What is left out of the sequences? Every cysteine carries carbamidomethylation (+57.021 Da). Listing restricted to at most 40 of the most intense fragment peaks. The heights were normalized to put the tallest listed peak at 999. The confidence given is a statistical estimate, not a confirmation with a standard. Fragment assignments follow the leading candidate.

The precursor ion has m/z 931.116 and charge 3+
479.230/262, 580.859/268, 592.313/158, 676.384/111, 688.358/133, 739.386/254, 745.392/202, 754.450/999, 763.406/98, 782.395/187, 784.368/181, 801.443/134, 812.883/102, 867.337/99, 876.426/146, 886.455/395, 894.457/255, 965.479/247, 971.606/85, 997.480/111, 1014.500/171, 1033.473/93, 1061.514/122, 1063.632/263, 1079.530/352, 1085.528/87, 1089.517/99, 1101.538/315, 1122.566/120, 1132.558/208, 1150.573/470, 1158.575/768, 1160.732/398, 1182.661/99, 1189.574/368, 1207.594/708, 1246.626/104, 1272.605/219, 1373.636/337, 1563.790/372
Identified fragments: 479.230 [y(4)], 592.313 [y(5)], 676.384 [b(7)], 739.386 [y(6)], 745.392 [b(8)-18], 763.406 [b(8)], 784.368 [y(14)-17^2], 812.883 [y(15)-17^2], 876.426 [b(9)-18], 886.455 [y(7)], 894.457 [b(9)], 965.479 [b(10)], 997.480 [y(8)-17], 1014.500 [y(8)], 1061.514 [b(11)-18], 1079.530 [b(11)], 1101.538 [y(9)], 1132.558 [b(12)-18], 1150.573 [b(12)], 1158.575 [y(10)], 1189.574 [b(13)-18], 1207.594 [b(13)], 1272.605 [y(11)], 1373.636 [y(12)]
Putative peptide: HTGPGILSMANAGPNTNGSQFFICTAK (99%)
Modifications: only the fixed ones
Monoisotopic mass: 2790.3218 Da
Bonds covered: 16 of 26
Protein match: Peptidyl-prolyl cis-trans isomerase A (PPIA, P62937)

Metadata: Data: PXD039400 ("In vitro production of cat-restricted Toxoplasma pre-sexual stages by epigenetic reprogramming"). Species in the dataset: Homo sapiens and Toxoplasma gondii RH. Recorded for this sample: strain: RH AP2XII-1 mAID / AP2XI-2 mAID; material: infected human foreskin fibroblast cells; genotype: AP2XII-1 and AP2XI-2 conditional double knockdown (auxin-inducible degron); treatment: indole-3-acetic acid (AP2 depletion); time: 48 h; medium: DMEM with 10% fetal bovine serum. Digestion enzyme: trypsin. Run on Q Exactive HF.